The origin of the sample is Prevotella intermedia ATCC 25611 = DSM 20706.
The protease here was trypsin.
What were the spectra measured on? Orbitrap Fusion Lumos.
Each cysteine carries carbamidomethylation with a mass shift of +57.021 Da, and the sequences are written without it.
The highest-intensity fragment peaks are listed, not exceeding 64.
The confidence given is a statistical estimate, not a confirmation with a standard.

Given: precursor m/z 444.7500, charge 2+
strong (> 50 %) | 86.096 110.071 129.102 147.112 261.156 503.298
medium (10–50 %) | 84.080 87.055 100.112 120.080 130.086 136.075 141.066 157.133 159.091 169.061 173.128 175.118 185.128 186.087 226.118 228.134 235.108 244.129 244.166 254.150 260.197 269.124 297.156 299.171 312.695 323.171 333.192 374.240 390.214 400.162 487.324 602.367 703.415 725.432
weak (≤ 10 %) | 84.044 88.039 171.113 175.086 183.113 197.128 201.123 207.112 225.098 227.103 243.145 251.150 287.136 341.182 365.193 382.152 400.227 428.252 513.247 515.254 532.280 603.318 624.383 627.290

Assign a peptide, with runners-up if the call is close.
1. ANTVLGWK (0.99)

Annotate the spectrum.
84.080 [immonium K-NH3]; 86.096 [immonium L/I]; 87.055 [immonium N]; 129.102 [y1-H2O]; 130.086 [y1-NH3]; 147.112 [y1]; 159.091 [immonium W]; 169.061 [b2-NH3]; 186.087 [b2]; 269.124 [b3-H2O]; 287.136 [b3]; 333.192 [y2]; 390.214 [y3]; 400.227 [y7-H2O(2+)]; 428.252 [int. NTVL]; 503.298 [y4]; 602.367 [y5]; 703.415 [y6]
Further peaks fit a co-eluting peptide: DFHLNIK [z=2] - 260.197 [y2]; 374.240 [y3]; 400.162 [b3]; 487.324 [y4]; 513.247 [b4]; 624.383 [y5]; 627.290 [b5]